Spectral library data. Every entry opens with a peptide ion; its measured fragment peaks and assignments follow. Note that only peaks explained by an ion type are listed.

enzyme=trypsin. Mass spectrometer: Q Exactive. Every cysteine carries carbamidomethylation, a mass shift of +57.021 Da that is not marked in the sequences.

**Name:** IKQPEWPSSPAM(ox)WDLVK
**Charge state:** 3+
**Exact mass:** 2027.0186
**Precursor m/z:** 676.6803
129.102 -- 71 = y1-H2O
147.113 -- 33 = y1
157.097 -- 15 = internal-PS-CO
159.092 -- 59 = immonium W
167.081 -- 20 = internal-PS-H2O
185.092 -- 19 = internal-PS
227.103 -- 37 = internal-PE
242.186 -- 38 = b2
316.132 -- 19 = internal-EW
355.161 -- 16 = internal-QPE
359.265 -- 15 = y3
370.245 -- 43 = b3
413.183 -- 40 = internal-PEW
456.253 -- 31 = y8-CH4SO++
488.252 -- 91 = y8++
522.763 -- 21 = y9-H2O++
531.769 -- 24 = y9++
596.342 -- 18 = b5
617.239 -- 15 = internal-PAM(ox)WD
623.811 -- 21 = y11++
660.371 -- 20 = y5
743.410 -- 15 = y6-CH4SO
764.412 -- 18 = b6-H2O
765.395 -- 18 = b6-NH3
782.420 -- 61 = b6
807.406 -- 35 = y6
878.445 -- 33 = y7
911.499 -- 55 = y8-CH4SO
975.499 -- 100 = y8
998.529 -- 26 = y9-CH4SO
1062.530 -- 24 = y9
1149.563 -- 27 = y10
1182.614 -- 15 = y11-CH4SO
1246.615 -- 26 = y11
END
P(correct): 0.99

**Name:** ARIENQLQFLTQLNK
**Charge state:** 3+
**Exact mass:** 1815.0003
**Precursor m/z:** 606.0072
120.081 -- 20 = immonium F
129.102 -- 9 = y1-H2O
147.113 -- 7 = y1
228.145 -- 7 = b2
230.114 -- 11 = internal-TQ
261.155 -- 19 = y2
292.661 -- 9 = b5++
343.197 -- 6 = internal-LTQ
348.177 -- 9 = b6-NH3++
356.690 -- 21 = b6++
374.239 -- 19 = y3
413.232 -- 11 = b7++
470.272 -- 16 = b4
487.276 -- 7 = y8-H2O++
490.263 -- 11 = internal-QFLT
502.299 -- 8 = y4
584.315 -- 26 = b5
603.347 -- 41 = y5
684.378 -- 17 = a6
712.374 -- 100 = b6
716.431 -- 26 = y6
797.464 -- 17 = a7
825.458 -- 31 = b7
863.499 -- 48 = y7
925.522 -- 6 = a8
953.516 -- 28 = b8
974.536 -- 11 = y8-NH3
991.559 -- 25 = y8
1100.588 -- 7 = b9
END
P(correct): 0.99

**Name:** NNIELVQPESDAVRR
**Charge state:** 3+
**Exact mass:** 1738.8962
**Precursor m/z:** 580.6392
175.119 -- 11 = y1
200.139 -- 5 = internal-NI-CO
201.098 -- 6 = a2
212.067 -- 18 = b2-NH3
215.139 -- 5 = internal-IE-CO
228.134 -- 6 = internal-NI
229.093 -- 49 = b2
243.134 -- 12 = internal-IE
325.150 -- 9 = b3-NH3
342.177 -- 14 = b3
352.196 -- 4 = y6++
356.218 -- 6 = internal-IEL
454.193 -- 6 = b4-NH3
465.243 -- 31 = y8++
501.326 -- 12 = y4
520.267 -- 7 = y9-H2O++
520.759 -- 15 = y9-NH3++
529.273 -- 16 = y9++
578.807 -- 44 = y10++
635.349 -- 58 = y11++
690.865 -- 24 = y12-H2O++
699.870 -- 100 = y12++
703.385 -- 4 = y6
756.413 -- 49 = y13++
912.455 -- 12 = y8-NH3
929.480 -- 13 = y8
END
P(correct): 0.99